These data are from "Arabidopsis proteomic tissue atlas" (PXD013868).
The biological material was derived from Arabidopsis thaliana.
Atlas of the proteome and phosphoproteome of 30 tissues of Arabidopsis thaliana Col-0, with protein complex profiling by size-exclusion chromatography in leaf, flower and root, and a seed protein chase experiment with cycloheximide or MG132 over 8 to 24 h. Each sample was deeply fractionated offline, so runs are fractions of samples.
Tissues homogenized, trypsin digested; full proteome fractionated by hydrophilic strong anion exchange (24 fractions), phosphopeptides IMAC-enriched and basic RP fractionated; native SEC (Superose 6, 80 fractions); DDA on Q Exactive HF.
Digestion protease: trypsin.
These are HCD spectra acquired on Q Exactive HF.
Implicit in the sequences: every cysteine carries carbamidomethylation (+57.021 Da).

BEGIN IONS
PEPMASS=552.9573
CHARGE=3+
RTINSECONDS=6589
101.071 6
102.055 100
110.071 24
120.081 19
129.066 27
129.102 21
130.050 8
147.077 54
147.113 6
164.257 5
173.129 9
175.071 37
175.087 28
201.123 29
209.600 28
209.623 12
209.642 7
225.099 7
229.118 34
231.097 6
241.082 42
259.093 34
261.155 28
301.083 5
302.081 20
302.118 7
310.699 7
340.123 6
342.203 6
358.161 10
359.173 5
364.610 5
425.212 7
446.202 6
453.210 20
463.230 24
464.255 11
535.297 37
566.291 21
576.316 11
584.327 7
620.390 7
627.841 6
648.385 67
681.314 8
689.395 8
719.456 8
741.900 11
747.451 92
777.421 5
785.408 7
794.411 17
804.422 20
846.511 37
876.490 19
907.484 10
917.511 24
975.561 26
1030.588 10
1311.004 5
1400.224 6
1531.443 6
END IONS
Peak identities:
Imm-H 110.071
y1-H2O 129.102
a2 147.077
y1 147.113
b2 175.071
y2 261.155
DSH internal 340.123
LLD internal 342.203
y3-NH3 446.202
LDSH internal 453.210
y3 463.230
y4 576.316
y9^2+ 584.327
y10^2+ 627.841
y5 689.395
y12^2+ 741.900
y13^2+ 785.408
y6 804.422
y7 917.511
y8 1030.588
Best candidate: SSLDSHLLDLLW[Oxidation]NK
Estimated confidence: probable, 90%
Also possible: -
Modified residues: oxidation on W12
Molecular formula: C74H117N19O24
Calculated mass: 1655.8519 Da
Mass error: -1.1 ppm
Bond coverage: 12 of 13
Stretches of unproven order: L3-D4